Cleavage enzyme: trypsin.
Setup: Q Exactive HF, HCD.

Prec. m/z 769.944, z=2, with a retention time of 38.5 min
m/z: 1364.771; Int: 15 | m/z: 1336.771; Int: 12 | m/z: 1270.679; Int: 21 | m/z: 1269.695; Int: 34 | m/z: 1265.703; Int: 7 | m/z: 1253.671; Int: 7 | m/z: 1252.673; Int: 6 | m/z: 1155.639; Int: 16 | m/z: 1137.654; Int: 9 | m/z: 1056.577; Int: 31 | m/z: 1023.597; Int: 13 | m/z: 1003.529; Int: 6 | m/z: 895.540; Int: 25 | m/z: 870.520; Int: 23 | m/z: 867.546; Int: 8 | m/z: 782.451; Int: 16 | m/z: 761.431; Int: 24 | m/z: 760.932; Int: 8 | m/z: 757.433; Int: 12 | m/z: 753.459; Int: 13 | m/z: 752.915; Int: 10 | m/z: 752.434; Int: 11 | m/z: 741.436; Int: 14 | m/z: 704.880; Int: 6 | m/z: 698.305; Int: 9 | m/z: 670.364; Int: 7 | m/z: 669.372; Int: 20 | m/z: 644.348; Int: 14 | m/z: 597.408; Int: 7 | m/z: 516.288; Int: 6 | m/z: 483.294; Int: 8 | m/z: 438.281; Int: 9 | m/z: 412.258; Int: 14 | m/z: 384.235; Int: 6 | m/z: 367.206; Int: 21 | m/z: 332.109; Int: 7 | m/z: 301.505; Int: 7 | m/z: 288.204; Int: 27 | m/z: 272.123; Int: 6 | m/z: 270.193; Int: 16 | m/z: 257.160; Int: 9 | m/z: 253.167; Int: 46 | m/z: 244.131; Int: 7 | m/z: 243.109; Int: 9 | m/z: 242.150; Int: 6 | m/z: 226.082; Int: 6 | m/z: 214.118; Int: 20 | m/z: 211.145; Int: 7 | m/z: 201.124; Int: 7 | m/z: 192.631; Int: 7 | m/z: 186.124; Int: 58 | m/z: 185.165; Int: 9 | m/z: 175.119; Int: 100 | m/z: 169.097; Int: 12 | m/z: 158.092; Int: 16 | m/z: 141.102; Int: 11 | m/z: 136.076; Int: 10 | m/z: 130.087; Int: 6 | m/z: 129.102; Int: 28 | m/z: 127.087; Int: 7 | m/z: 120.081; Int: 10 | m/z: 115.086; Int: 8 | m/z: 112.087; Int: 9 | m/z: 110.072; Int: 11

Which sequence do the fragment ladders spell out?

The precursor ion (m/z 769.944, charge 2+) has a neutral mass of 1537.873 Da.

y series, C-terminal residue first, counted from water plus a proton (19.018):
y1 175.119: +156.101 = R
y? 516.288: +341.169 = residues not identified by this step
y? 644.348: +128.060 = Q
y? 757.433: +113.085 = L/I
y? 870.520: +113.087 = L/I
y? 1056.577: +186.057 = tentatively A + D, or E + G, order unknown
y? 1155.639: +99.062 = V
y? 1269.695: +114.056 = N
Interval from the last y ion to the full peptide (MH+): 269.19 = tentatively L/I + R, order unknown

b series, N-terminal residue first, counted from a proton (1.007):
b2 270.193: +269.186 = tentatively L/I + R, order unknown
b3 384.235: +114.042 = N
b? 669.372: +285.137 = tentatively E + R, or V + W, order unknown
b? 782.451: +113.079 = L/I
b? 895.540: +113.089 = L/I
b? 1023.597: +128.057 = Q
b? 1137.654: +114.057 = N
b? 1265.703: +128.049 = Q
b? 1364.771: +99.068 = V
Going from the last b ion to the whole peptide (MH+ minus water): 156.10 = R

Partial sequence: (269.186 Da)NV(186.057 Da)LLQNQVR. L is written for L/I.

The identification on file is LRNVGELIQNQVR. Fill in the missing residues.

269.186: LR, 269.185 by calculation
186.057: GE, 186.064 by calculation
The peptide's calculated mass is 1537.869 Da.

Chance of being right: 0.99
Explained peaks: 175.12 -> y1, 186.12 -> internal NV-CO, 253.17 -> b2-NH3, 1269.70 -> y11, 1056.58 -> y9, 895.54 -> b8, 761.43 -> precursor-NH3 2+, 870.52 -> y7, 367.21 -> b3-NH3, 669.37 -> b6, 214.12 -> internal NV, 1155.64 -> y10, 270.19 -> b2, 782.45 -> b7, 158.09 -> y1-NH3, 1364.77 -> b12, 644.35 -> y5, 1023.60 -> b9, 1336.77 -> a12, 757.43 -> y6, 243.11 -> internal QN, 257.16 -> y2-NH3, 1137.65 -> b10, 112.09 -> imm(R-NH3), 867.55 -> a8, 760.93 -> precursor-H2O 2+, 1265.70 -> b11, 1253.67 -> y11-NH3 M+1, 516.29 -> y4, 242.15 -> internal IQ, 1252.67 -> y11-NH3, 384.24 -> b3, 704.88 -> y12-NH3 2+